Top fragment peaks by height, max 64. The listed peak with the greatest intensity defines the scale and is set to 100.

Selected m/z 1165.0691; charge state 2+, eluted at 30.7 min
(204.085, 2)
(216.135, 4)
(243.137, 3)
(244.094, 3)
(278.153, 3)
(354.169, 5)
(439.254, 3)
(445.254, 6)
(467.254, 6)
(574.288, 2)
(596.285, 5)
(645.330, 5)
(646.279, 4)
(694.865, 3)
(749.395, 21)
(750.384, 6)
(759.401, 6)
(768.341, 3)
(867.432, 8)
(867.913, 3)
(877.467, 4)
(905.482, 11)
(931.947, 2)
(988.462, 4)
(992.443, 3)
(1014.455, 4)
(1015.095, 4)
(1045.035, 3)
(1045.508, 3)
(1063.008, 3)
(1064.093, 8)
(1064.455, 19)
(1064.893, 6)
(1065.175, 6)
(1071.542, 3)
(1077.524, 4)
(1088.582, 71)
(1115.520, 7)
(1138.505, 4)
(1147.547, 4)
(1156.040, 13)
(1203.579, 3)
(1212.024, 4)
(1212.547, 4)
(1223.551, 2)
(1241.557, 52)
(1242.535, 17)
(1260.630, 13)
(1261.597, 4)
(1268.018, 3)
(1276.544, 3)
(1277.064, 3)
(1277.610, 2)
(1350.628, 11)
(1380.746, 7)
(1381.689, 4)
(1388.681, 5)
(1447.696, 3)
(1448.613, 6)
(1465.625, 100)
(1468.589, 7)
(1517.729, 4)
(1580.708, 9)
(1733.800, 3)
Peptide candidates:
  [-17.0265]-QEILESEEKGDPNKPSGFRSV: near certain, 99%
Modifications: cyclisation to pyroglutamate on the N-terminus | Formula: C100H157N27O37 | Theoretical neutral mass: 2328.1234 Da | Mass error: +0.1 ppm | Cleavages seen: 10 of 20 | Protein: PDZ and LIM domain protein 1 (PDLIM1, O00151) | Position in protein: 220-240 | Observed mass: 2328.124 Da
Annotated peaks:
(204.085, 2) (unassigned)
(216.135, 4) (unassigned)
(243.137, 3) (unassigned)
(244.094, 3) (unassigned)
(278.153, 3) (unassigned)
(354.169, 5) (b(3))
(439.254, 3) (a(4))
(445.254, 6) (unassigned)
(467.254, 6) (b(4))
(574.288, 2) (unassigned)
(596.285, 5) (b(5))
(645.330, 5) (unassigned)
(646.279, 4) (unassigned)
(694.865, 3) (y(13)++)
(749.395, 21) (y(7))
(750.384, 6) (y(14)-H2O++)
(759.401, 6) (y(14)++)
(768.341, 3) (unassigned)
(867.432, 8) (y(16)++)
(867.913, 3) (unassigned)
(877.467, 4) (unassigned)
(905.482, 11) (unassigned)
(931.947, 2) (y(17)++)
(988.462, 4) (unassigned)
(992.443, 3) (unassigned)
(1014.455, 4) (unassigned)
(1015.095, 4) (unassigned)
(1045.035, 3) (y(19)++)
(1045.508, 3) (unassigned)
(1063.008, 3) (b(19)++)
(1064.093, 8) (unassigned)
(1064.455, 19) (unassigned)
(1064.893, 6) (unassigned)
(1065.175, 6) (unassigned)
(1071.542, 3) (y(10)-NH3)
(1077.524, 4) (unassigned)
(1088.582, 71) (y(10))
(1115.520, 7) (unassigned)
(1138.505, 4) (unassigned)
(1147.547, 4) (unassigned)
(1156.040, 13) (unassigned)
(1203.579, 3) (unassigned)
(1212.024, 4) (unassigned)
(1212.547, 4) (unassigned)
(1223.551, 2) (b(11)-H2O)
(1241.557, 52) (b(11))
(1242.535, 17) (unassigned)
(1260.630, 13) (y(12))
(1261.597, 4) (unassigned)
(1268.018, 3) (unassigned)
(1276.544, 3) (unassigned)
(1277.064, 3) (unassigned)
(1277.610, 2) (unassigned)
(1350.628, 11) (unassigned)
(1380.746, 7) (unassigned)
(1381.689, 4) (unassigned)
(1388.681, 5) (unassigned)
(1447.696, 3) (unassigned)
(1448.613, 6) (unassigned)
(1465.625, 100) (unassigned)
(1468.589, 7) (unassigned)
(1517.729, 4) (unassigned)
(1580.708, 9) (unassigned)
(1733.800, 3) (unassigned)

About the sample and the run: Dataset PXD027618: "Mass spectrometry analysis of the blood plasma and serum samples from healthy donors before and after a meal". organism=Homo sapiens. Conditions of this sample: material: blood serum; clinical group: healthy; extract: endogenous peptides (below 10 kDa ultrafiltrate, C18 desalted). The peptides were not produced by a protease digestion step. MS used: Q Exactive HF.